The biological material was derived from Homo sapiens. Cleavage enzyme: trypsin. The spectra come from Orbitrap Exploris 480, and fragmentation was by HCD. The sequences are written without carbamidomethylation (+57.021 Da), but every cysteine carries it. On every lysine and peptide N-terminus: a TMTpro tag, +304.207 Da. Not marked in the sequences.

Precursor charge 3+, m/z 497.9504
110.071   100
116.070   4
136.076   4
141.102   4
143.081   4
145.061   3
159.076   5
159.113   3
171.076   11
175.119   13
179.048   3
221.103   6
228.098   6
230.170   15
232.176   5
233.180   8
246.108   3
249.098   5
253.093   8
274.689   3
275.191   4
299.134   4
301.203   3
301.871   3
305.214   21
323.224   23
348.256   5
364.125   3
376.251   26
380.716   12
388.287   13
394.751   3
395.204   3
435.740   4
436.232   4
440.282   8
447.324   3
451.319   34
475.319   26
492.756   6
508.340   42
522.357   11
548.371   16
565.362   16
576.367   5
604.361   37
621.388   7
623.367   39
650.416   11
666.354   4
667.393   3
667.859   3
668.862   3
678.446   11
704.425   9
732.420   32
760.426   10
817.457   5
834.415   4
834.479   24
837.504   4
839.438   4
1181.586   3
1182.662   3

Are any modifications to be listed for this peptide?
Yes. To report: deamidation on N6.

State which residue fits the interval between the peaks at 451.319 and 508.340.
The observed gap, 57.021, agrees with the residue mass of glycine (G), 57.021.

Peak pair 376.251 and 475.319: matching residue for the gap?
A difference of 99.068 is observed; it matches valine (V), residue mass 99.068.

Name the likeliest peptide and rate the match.
AVEQHN(+0.98)GK
Chance of being right: 99%

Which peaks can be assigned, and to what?
110.071 H immonium | 508.340 y2 | 623.367 y3 | 604.361 b3 | 451.319 y1 | 732.420 b4 | 376.251 b1 | 475.319 b2 | 305.214 whole tag | 380.716 y4++ | 760.426 y4 | 704.425 a4 | 253.093 int HN(+0.98) | 492.756 b6++ | 348.256 a1 | 576.367 a3 | 436.232 y5-NH3++ | 447.324 a2

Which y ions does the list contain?
y1, y2, y3 and y4.

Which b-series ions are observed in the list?
b1, b2, b3, b4 and b6.

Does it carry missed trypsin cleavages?
No, none.